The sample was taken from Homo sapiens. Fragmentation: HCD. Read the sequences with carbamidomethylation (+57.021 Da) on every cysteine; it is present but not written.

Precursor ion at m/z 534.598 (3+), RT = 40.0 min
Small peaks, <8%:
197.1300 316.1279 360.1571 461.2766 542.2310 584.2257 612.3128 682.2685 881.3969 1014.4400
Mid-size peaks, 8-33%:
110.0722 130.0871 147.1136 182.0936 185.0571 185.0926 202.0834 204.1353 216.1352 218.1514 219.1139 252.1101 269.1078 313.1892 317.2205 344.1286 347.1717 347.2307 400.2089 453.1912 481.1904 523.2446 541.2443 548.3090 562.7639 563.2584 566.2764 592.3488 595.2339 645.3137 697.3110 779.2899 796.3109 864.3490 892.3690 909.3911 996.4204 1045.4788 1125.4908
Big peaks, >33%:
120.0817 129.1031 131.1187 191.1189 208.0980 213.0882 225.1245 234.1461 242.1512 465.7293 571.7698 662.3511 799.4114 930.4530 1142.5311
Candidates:
  LQAFPDMHNSNISK (0.99)
Modified residues: none; Order taken from the database: L1-Q2
Peak labels:
m/z 110.0722: imm H
m/z 120.0817: imm F
m/z 129.1031: y1-H2O
m/z 130.0871: y1-NH3
m/z 147.1136: y1
m/z 185.0926: int(PD-CO)
m/z 191.1189: int(AF-CO)
m/z 202.0834: int(NS)
m/z 213.0882: int(PD)
m/z 216.1352: y2-H2O
m/z 219.1139: int(AF)
m/z 225.1245: b2-NH3
m/z 234.1461: y2
m/z 242.1512: b2
m/z 252.1101: int(HN)
m/z 269.1078: int(MH)
m/z 313.1892: b3
m/z 316.1279: int(NSN)
m/z 344.1286: int(PDM)
m/z 347.1717: int(QAF)
m/z 347.2307: y3
m/z 360.1571: int(FPD)
m/z 400.2089: y7(2+)
m/z 461.2766: y4
m/z 465.7293: y8(2+)
m/z 481.1904: int(PDMH)
m/z 523.2446: y9(2+)
m/z 548.3090: y5
m/z 562.7639: y10-H2O(2+)
m/z 563.2584: y10-NH3(2+)
m/z 571.7698: y10(2+)
m/z 595.2339: int(PDMHN)
m/z 662.3511: y6
m/z 682.2685: int(PDMHNS)
m/z 799.4114: y7
m/z 930.4530: y8
m/z 1045.4788: y9
m/z 1142.5311: y10